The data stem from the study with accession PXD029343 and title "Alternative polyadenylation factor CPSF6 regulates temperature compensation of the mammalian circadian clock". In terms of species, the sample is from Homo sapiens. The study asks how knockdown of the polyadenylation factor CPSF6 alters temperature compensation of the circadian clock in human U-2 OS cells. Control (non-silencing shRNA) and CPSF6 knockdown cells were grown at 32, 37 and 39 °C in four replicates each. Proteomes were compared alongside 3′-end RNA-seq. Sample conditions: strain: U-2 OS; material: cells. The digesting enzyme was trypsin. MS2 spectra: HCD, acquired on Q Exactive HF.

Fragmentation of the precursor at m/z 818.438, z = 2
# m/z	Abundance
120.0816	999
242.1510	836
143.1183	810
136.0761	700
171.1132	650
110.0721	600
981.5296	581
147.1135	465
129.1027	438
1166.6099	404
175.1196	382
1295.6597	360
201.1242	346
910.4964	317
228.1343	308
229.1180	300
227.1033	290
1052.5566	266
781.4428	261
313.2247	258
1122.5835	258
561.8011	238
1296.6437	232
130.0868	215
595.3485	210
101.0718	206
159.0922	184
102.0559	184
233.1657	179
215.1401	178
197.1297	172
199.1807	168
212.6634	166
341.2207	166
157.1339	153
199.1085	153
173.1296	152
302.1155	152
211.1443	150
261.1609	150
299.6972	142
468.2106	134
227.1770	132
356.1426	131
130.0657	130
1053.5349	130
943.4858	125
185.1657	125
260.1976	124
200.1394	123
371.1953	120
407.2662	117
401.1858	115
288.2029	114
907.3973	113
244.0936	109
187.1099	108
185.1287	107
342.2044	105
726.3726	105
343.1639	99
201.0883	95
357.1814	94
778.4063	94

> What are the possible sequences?
LGAVENAAESVSTFLK
Match probability: 99%
Also possible: none

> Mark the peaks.
m/z 102.0559: immonium E
m/z 120.0816: immonium F
m/z 129.1027: y1-H2O
m/z 130.0868: y1-NH3
m/z 143.1183: a2
m/z 147.1135: y1
m/z 171.1132: b2
m/z 187.1099: int. SV
m/z 201.0883: int. AE
m/z 201.1242: int. VE-CO
m/z 228.1343: int. GAV
m/z 229.1180: int. VE
m/z 233.1657: int. FL-CO
m/z 242.1510: b3
m/z 244.0936: int. EN
m/z 260.1976: y2
m/z 261.1609: int. FL
m/z 313.2247: a4
m/z 341.2207: b4
m/z 343.1639: int. VEN
m/z 357.1814: int. GAVE
m/z 407.2662: y3
m/z 595.3485: y5
m/z 726.3726: b8
m/z 781.4428: y7
m/z 910.4964: y8
m/z 981.5296: y9
m/z 1052.5566: y10
m/z 1166.6099: y11
m/z 1295.6597: y12

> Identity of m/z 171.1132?
At m/z 171.1132: b2, corresponding to the first 2 residues (LG), charge 1+.

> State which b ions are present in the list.
b2, b3, b4 and b8.